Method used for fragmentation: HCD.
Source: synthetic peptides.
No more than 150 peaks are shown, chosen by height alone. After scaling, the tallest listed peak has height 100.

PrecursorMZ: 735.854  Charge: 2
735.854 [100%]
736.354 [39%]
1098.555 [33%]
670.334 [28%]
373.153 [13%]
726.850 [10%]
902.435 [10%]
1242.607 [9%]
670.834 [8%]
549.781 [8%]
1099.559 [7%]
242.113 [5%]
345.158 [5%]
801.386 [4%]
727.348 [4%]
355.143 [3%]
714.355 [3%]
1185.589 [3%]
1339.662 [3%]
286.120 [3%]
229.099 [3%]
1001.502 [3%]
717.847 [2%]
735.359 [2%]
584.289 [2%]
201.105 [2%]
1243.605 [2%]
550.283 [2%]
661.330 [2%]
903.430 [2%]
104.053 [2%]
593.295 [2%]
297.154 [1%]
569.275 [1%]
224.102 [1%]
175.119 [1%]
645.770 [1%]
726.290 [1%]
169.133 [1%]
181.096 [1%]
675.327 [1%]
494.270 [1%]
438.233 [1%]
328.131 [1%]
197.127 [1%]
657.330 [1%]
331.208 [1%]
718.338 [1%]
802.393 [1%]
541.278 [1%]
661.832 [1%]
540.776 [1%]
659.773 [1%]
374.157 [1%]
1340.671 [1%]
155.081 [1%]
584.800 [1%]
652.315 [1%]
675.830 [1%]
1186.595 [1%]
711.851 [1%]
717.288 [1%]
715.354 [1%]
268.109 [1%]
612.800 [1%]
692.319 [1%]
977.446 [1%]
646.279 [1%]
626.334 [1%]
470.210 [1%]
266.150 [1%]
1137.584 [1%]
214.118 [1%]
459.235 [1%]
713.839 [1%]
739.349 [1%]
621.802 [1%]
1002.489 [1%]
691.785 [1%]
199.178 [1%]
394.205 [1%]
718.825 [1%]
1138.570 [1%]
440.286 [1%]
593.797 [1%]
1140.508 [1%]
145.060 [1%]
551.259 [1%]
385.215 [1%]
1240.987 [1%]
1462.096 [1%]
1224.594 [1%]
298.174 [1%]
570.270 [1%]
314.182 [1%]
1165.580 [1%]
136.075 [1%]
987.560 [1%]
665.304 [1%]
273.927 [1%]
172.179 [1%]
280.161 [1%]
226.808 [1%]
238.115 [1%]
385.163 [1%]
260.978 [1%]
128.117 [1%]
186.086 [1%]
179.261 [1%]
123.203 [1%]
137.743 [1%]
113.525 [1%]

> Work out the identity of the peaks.
y1 +R (175.119), y3 +GV (331.208), y4 +Y (494.270), y5 +Y (657.330), y6 +G (714.355), y7 +S (801.386), y8 +T (902.435), y9 +V (1001.502), y10 +P (1098.555), y10^2 (549.781), y11 +S (1185.589), y11^2 (593.295), y12 +G (1242.607), y12^2 (621.802), y13 +P (1339.662), b2 +MP (229.099), b3 +G (286.120), b4 +S (373.153), b5 +P (470.210), b6 +V (569.275), b10 (977.446), b11 +Y (1140.508), y3-NH3 (314.182), y10-H2O^2 (540.776), y11-H2O^2 (584.289), y12-H2O (1224.594), y12-H2O^2 (612.800), y13-H2O^2 (661.330), b3-H2O (268.109), b4-H2O (355.143), b6-H2O (551.259), b7-H2O (652.315), b8-H2O (739.349), a2 (201.105), a4 (345.158), a6 (541.278), p-H2O^2 (726.850), p^2 (735.854), internal GS (145.060), internal PG (155.081), internal PV-CO (169.133), internal PV (197.127), internal PGS-H2O (224.102), internal PGS (242.113), internal PVT (298.174), internal PGSPV (438.233), immonium M (104.053), immonium Y (136.075), b4 M+1 (374.157), y10^2 M+1 (550.283), y11^2 M+1 (593.797), y13-H2O^2 M+1 (661.832), y6 M+1 (715.354), p-H2O^2 M+1 (727.348), p^2 M+1 (736.354), y7 M+1 (802.393), y10 M+1 (1099.559), y11 M+1 (1186.595), y12 M+1 (1243.605), y13 M+1 (1340.671)

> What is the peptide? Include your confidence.
MPGSPVTSGYYGVR
Certainty: very strong
Lower-ranked matches: none in contention

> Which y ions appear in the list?
y1, y3, y4, y5, y6, y7, y8, y9, y10, y11, y12 and y13.

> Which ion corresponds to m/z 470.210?
The peak at m/z 470.210 comes from b5, that is, the first 5 residues (MPGSP), charge 1+.

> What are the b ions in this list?
b2, b3, b4, b5, b6, b10 and b11.